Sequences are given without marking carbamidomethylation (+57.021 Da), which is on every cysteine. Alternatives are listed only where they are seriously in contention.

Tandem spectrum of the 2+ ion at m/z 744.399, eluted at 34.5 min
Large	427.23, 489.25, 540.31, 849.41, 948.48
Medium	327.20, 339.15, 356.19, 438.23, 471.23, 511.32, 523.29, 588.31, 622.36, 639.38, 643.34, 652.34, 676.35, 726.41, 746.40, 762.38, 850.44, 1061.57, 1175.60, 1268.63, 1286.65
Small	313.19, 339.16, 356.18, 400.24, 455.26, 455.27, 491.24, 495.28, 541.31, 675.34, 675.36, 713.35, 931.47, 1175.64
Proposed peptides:
- AIQNLVSSSVPNMK: 99%
Formula: C63H110N18O21S
Monoisotopic mass: 1486.7814 Da
Matched intensity: 80%
Organism: Caulobacter vibrioides
Fragment assignments: [(489.25, "y4"), (948.48, "y9"), (540.31, "b5"), (849.41, "y8"), (427.23, "b4"), (1286.65, "y12-NH3"), (762.38, "y7"), (523.29, "b5-NH3"), (1175.60, "y11"), (643.34, "y12-H2O 2+"), (1061.57, "y10"), (652.34, "y12 2+"), (639.38, "b6"), (588.31, "y5"), (726.41, "b7"), (622.36, "b6-NH3"), (356.19, "internal-IQN"), (327.20, "internal-NLV"), (313.19, "b3"), (675.34, "y6")]

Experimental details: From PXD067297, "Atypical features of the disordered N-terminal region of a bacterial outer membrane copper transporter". Material from Caulobacter vibrioides NA1000 was analysed. Recorded for this sample: strain: NA1000; medium: PYE. Protease used: trypsin. Instrument: timsTOF Pro.